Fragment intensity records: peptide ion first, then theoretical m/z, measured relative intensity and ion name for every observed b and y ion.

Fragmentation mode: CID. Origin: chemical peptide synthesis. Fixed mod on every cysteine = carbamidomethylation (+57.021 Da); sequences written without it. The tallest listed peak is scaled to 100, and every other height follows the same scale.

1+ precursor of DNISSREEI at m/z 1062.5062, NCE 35
947.479 100 (y8)
931.412 16 (b8)
802.369 5 (b7)
673.326 5 (b6)
833.436 3 (y7)
633.320 2 (y5)
720.352 1 (y6)
546.288 1 (y4)
430.193 1 (b4)
343.161 1 (b3)
517.225 1 (b5)
390.187 1 (y3)

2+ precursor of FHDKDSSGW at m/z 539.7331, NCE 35
466.199 100 (y8 2+)
794.332 91 (y7)
285.135 58 (b2)
874.369 16 (b8)
679.305 10 (y6)
262.119 10 (y2)
400.162 9 (b3)
205.097 8 (y1)
817.348 8 (b7)
730.315 4 (b6)
643.283 4 (b5)
437.688 3 (b8 2+)
436.183 2 (y4)
931.390 2 (y8)
349.151 2 (y3)
528.257 1 (b4)
551.210 1 (y5)
365.661 1 (b6 2+)
409.177 1 (b7 2+)
397.669 1 (y7 2+)
322.145 1 (b5 2+)
340.156 1 (y6 2+)

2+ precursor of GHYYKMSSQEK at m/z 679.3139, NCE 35
1163.540 100 (y9)
1000.477 83 (y8)
358.151 57 (b3)
709.319 56 (y6)
837.413 53 (y7)
649.309 45 (b5)
578.278 45 (y5)
582.274 34 (y9 2+)
606.261 31 (b10 2+)
1082.472 29 (b9)
1211.515 29 (b10)
195.088 24 (b2)
491.246 20 (y4)
780.350 20 (b6)
521.214 20 (b4)
954.414 15 (b8)
867.382 12 (b7)
650.803 8 (y10 2+)
541.740 8 (b9 2+)
276.155 6 (y2)
477.711 5 (b8 2+)
404.214 4 (y3)
434.195 4 (b7 2+)
500.742 3 (y8 2+)
355.163 2 (y6 2+)
325.158 1 (b5 2+)

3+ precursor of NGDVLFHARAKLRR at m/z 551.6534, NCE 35
739.921 100 (b13 2+)
634.397 82 (y10 2+)
741.444 72 (y12 2+)
683.931 65 (y11 2+)
386.167 56 (b4)
577.854 55 (y9 2+)
504.320 54 (y8 2+)
769.955 44 (y13 2+)
435.791 41 (y7 2+)
175.119 38 (y1)
287.099 29 (b3)
499.251 28 (b5)
799.537 24 (y6)
646.320 22 (b6)
605.328 22 (b11 2+)
444.304 20 (y3)
400.272 17 (y6 2+)
541.281 16 (b10 2+)
783.378 16 (b7)
427.711 16 (b8 2+)
643.436 16 (y5)
661.870 15 (b12 2+)
392.193 13 (b7 2+)
172.072 12 (b2)
322.222 12 (y5 2+)
572.399 10 (y4)
854.416 7 (b8)
331.220 7 (y2)
870.574 7 (y7)
166.114 3 (y2 2+)
222.656 2 (y3 2+)
1010.517 1 (b9)
1322.733 1 (b12)
1007.633 1 (y8)
1209.649 1 (b11)

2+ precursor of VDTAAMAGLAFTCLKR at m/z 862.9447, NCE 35
830.408 100 (b9)
1065.587 76 (y9)
1136.625 51 (y10)
895.482 47 (y7)
755.897 41 (y14 2+)
824.445 36 (y6)
1267.665 24 (y11)
677.376 16 (y5)
1008.566 16 (y8)
669.855 11 (y12 2+)
813.411 9 (y15 2+)
1550.771 8 (b15)
1338.702 8 (y12)
660.302 8 (b7)
901.445 7 (b10)
576.329 7 (y4)
634.336 7 (y11 2+)
717.324 6 (b8)
589.265 4 (b6)
1048.513 4 (b11)
416.298 3 (y3)
458.225 3 (b5)
568.816 3 (y10 2+)
775.889 2 (b15 2+)
316.150 2 (b3)
387.187 2 (b4)
1309.592 2 (b13)
303.214 2 (y2)
1149.561 2 (b12)
533.297 1 (y9 2+)
1409.739 1 (y13)
1422.676 1 (b14)
1510.787 1 (y14)

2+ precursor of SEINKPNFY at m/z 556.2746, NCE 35
895.467 100 (y7)
782.383 78 (y6)
930.468 62 (b8)
217.082 56 (b2)
448.237 53 (y7 2+)
783.400 48 (b7)
540.245 47 (y4)
465.738 41 (b8 2+)
330.166 25 (b3)
668.340 24 (y5)
182.081 23 (y1)
444.209 21 (b4)
329.150 15 (y2)
572.304 15 (b5)
669.357 8 (b6)
443.193 4 (y3)
512.759 2 (y8 2+)
392.203 1 (b7 2+)
1024.510 1 (y8)

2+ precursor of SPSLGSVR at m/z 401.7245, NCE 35
418.241 100 (y4)
618.357 56 (y6)
358.208 42 (y7 2+)
185.092 34 (b2)
531.325 20 (y5)
385.208 16 (b4)
309.682 11 (y6 2+)
361.219 9 (y3)
272.124 6 (b3)
442.230 3 (b5)
715.410 3 (y7)
175.119 3 (y1)
274.187 2 (y2)
628.330 2 (b7)
266.166 1 (y5 2+)
529.262 1 (b6)
209.624 1 (y4 2+)

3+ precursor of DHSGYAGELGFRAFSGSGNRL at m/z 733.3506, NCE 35
973.479 100 (y19 2+)
929.963 79 (y18 2+)
930.395 79 (b9)
819.921 23 (y16 2+)
691.370 17 (y13 2+)
784.402 17 (y15 2+)
253.093 12 (b2)
901.453 10 (y17 2+)
690.353 7 (y7)
634.828 4 (y12 2+)
631.247 4 (b6)
560.210 3 (b5)
340.125 3 (b3)
817.311 2 (b8)
603.321 2 (y6)
606.318 2 (y11 2+)
755.892 2 (y14 2+)
645.797 2 (b12 2+)
908.458 2 (y9)
837.421 1 (y8)
798.365 1 (b15 2+)
681.315 1 (b13 2+)
397.147 1 (b4)
754.849 1 (b14 2+)
1033.975 1 (b20 2+)
955.924 1 (b19 2+)
987.417 1 (b10)
273.653 1 (y5 2+)
546.299 1 (y5)
459.267 1 (y4)
567.746 1 (b11 2+)
870.392 1 (b17 2+)
494.212 1 (b10 2+)
288.203 1 (y2)
1508.692 1 (b14)
230.137 1 (y4 2+)
826.876 1 (b16 2+)
419.214 1 (y8 2+)
302.164 1 (y6 2+)
1134.485 1 (b11)
402.246 1 (y3)
345.680 1 (y7 2+)
1290.586 1 (b12)
1064.560 1 (y10)

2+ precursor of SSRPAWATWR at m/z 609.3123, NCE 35
887.452 100 (y7)
719.362 27 (y5)
331.172 26 (b3)
1043.506 22 (b9)
1043.553 22 (y8)
857.426 15 (b8)
756.379 12 (b7)
533.283 11 (y4)
685.342 10 (b6)
522.257 10 (b9 2+)
522.280 10 (y8 2+)
444.230 9 (y7 2+)
565.796 8 (y9 2+)
462.246 8 (y3)
499.262 7 (b5)
790.399 4 (y6)
175.071 4 (b2)
175.119 4 (y1)
428.225 3 (b4)
361.198 3 (y2)
360.185 3 (y5 2+)
343.174 2 (b6 2+)
378.693 1 (b7 2+)
1130.585 1 (y9)
250.135 1 (b5 2+)

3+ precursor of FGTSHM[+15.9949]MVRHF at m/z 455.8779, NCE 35
609.779 100 (y10 2+)
581.268 55 (y9 2+)
600.774 53 (b10 2+)
530.744 19 (y8 2+)
418.699 10 (y6 2+)
487.228 9 (y7 2+)
205.097 6 (b2)
532.244 5 (b9 2+)
166.086 3 (y1)
689.355 3 (y5)
306.145 3 (b3)
558.315 2 (y4)
339.139 2 (b6 2+)
404.659 2 (b7 2+)
393.177 2 (b4)
303.145 1 (y2)
345.181 1 (y5 2+)
459.246 1 (y3)
836.391 1 (y6)
677.271 1 (b6)
230.127 1 (y3 2+)
1063.481 1 (b9)
808.312 1 (b7)
907.380 1 (b8)
973.449 1 (y7)
152.076 1 (y2 2+)

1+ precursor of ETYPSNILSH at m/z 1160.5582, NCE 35
767.405 100 (y7)
930.468 25 (y8)
805.373 14 (b7)
1005.489 12 (b9)
1031.516 10 (y9)
918.457 9 (b8)
469.277 7 (y4)
356.193 7 (y3)
583.320 6 (y5)
394.161 3 (b3)
670.352 3 (y6)
692.289 2 (b6)
491.214 1 (b4)
578.246 1 (b5)

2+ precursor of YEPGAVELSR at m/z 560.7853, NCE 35
414.732 100 (y8 2+)
828.457 40 (y8)
293.113 14 (b2)
603.346 2 (y5)
504.278 2 (y4)
518.225 2 (b5)
617.293 1 (b6)
731.405 1 (y7)
859.420 1 (b8)
447.187 1 (b4)
674.383 1 (y6)
375.235 1 (y3)
746.336 1 (b7)
262.151 1 (y2)
479.254 1 (y9 2+)
946.452 1 (b9)
175.119 1 (y1)
390.166 1 (b3)
366.206 1 (y7 2+)
957.500 1 (y9)

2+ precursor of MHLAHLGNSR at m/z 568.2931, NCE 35
867.480 100 (y8)
754.395 94 (y7)
269.107 65 (b2)
683.358 61 (y6)
382.191 55 (b3)
502.773 55 (y9 2+)
546.299 51 (y5)
433.215 39 (y4)
703.371 26 (b6)
453.228 19 (b4)
434.243 16 (y8 2+)
590.287 16 (b5)
874.435 5 (b8)
376.194 5 (y3)
342.183 5 (y6 2+)
481.237 4 (b9 2+)
760.392 3 (b7)
1004.538 3 (y9)
262.151 3 (y2)
961.467 2 (b9)
175.119 2 (y1)
377.701 1 (y7 2+)
352.189 1 (b6 2+)
295.647 1 (b5 2+)